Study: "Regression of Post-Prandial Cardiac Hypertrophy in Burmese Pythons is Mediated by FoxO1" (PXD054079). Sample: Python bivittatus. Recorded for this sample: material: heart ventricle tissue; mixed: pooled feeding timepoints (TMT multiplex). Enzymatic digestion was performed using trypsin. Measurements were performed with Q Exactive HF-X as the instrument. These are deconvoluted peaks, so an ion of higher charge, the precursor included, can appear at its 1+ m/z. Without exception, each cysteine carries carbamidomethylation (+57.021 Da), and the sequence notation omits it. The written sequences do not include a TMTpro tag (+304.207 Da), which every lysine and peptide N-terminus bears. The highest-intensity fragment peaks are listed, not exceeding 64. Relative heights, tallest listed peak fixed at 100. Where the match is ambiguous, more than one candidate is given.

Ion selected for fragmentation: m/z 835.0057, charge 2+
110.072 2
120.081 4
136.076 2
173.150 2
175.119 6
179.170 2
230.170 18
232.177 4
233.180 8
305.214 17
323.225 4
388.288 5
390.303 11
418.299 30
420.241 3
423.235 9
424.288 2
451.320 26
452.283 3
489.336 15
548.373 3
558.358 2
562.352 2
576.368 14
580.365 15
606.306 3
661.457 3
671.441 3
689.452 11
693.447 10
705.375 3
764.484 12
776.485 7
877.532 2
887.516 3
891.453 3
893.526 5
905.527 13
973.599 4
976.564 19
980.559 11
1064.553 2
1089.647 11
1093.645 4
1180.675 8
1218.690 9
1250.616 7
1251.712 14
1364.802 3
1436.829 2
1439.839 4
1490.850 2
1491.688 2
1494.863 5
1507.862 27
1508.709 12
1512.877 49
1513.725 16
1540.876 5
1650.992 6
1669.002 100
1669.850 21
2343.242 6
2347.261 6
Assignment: LASLSEAIEK - 0.99
Modified residues: only the fixed ones; Formula: C62[13C]14H131N13[15N]4O23; Cleavages seen: 9 of 9; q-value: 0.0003; Source protein: Dynactin subunit 1 (DCTN1, A0A9F5JBJ0); Residues: 1165-1174
Annotation: {"intact tag": 305.214, "a1": 390.303, "b1": 418.299, "y1": 451.320, "b2": 489.336, "a3": 548.373, "b3-H2O": 558.358, "y2-H2O": 562.352, "b3": 576.368, "y2": 580.365, "a4": 661.457, "b4-H2O": 671.441, "b4": 689.452, "y3": 693.447, "y4": 764.484, "b5": 776.485, "a6": 877.532, "b6-H2O": 887.516, "y5": 893.526, "b6": 905.527, "b7": 976.564, "y6": 980.559, "b8": 1089.647, "y7": 1093.645, "y8": 1180.675, "b9": 1218.690, "y9": 1251.712, "precursor": 1669.002}